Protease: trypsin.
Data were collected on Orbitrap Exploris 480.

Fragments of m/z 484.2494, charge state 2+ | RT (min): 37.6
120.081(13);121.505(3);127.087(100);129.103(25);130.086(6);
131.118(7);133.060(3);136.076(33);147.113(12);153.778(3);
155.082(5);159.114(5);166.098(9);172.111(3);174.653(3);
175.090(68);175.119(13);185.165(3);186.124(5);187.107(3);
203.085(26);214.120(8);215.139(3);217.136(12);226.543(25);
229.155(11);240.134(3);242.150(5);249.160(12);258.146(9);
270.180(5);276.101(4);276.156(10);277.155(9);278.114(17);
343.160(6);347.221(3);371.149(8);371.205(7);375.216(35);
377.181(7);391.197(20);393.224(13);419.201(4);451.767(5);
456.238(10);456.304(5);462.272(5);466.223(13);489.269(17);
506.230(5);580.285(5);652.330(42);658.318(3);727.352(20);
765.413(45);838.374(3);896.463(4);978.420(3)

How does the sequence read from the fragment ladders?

In neutral form, the 2+ precursor at m/z 484.2494 has a mass of 966.484 Da.

Series: y; read from: C-terminus; start: water plus a proton (19.018):
y1 147.113: +128.095 = K
y2 276.156: +129.043 = E
y4 489.269: +213.113 = possibly G + R, or N + V
y5 652.330: +163.061 = Y
y6 765.413: +113.083 = L/I
y7 896.463: +131.050 = M
From the final y ion to the whole peptide (MH+): 71.03 = A

These steps get as far as AMLY{213.113}EK, leaving the gaps open. Each L may be isoleucine.

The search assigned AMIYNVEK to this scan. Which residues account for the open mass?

213.113 Da is NV, whose residues add up to 213.111.
The whole peptide comes to 966.484 Da, against 966.484 measured.

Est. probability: 0.99
Peak identities:
m/z 147.113: y(1)
m/z 276.156: y(2)
m/z 489.269: y(4)
m/z 652.330: y(5)
m/z 765.413: y(6)
m/z 896.463: y(7)
m/z 203.085: b(2)
m/z 129.103: y(1)-H2O
m/z 130.086: y(1)-NH3
m/z 258.146: y(2)-H2O
m/z 175.090: a(2)
m/z 343.160: internal NVE
m/z 377.181: internal YNV
m/z 391.197: internal IYN
m/z 136.076: imm Y